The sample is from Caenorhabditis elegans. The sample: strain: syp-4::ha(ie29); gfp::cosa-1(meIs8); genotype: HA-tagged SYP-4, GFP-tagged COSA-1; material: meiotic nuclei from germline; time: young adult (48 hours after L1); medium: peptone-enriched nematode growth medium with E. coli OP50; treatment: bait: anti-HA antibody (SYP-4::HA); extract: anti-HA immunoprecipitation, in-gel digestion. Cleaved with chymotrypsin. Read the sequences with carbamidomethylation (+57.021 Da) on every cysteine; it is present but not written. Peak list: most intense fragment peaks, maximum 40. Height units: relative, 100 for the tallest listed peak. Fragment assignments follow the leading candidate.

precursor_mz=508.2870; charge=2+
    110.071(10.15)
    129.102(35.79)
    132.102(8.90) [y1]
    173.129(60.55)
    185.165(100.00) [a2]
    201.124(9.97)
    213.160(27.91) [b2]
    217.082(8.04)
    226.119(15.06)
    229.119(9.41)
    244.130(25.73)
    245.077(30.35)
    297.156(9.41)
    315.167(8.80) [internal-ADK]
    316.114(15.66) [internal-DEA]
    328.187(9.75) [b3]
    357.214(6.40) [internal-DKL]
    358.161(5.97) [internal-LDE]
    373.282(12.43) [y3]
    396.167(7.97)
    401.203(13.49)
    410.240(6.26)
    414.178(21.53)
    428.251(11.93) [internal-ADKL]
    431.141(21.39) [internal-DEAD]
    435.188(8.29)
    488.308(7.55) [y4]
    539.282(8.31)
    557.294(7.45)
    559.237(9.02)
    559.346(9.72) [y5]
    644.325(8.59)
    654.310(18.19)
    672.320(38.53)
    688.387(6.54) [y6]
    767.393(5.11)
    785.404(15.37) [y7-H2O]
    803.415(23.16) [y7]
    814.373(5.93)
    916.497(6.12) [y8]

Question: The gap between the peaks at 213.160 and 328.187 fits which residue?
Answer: A gap of 115.027 fits aspartate (D), residue mass 115.027.

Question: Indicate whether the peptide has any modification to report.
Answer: Nope.

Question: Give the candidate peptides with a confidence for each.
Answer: VLDEADKLL - near certain

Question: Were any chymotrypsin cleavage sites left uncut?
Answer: Yes, 2; the enzyme did not cut after L2 and L8.

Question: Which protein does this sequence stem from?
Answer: ATP-dependent RNA helicase cgh-1 (cgh-1, Q95YF3), residues 190 to 198.

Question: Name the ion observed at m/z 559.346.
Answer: The ion y5 accounts for m/z 559.346: the last 5 residues (ADKLL), charge 1+.

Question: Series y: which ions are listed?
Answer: y1, y3, y4, y5, y6, y7 and y8.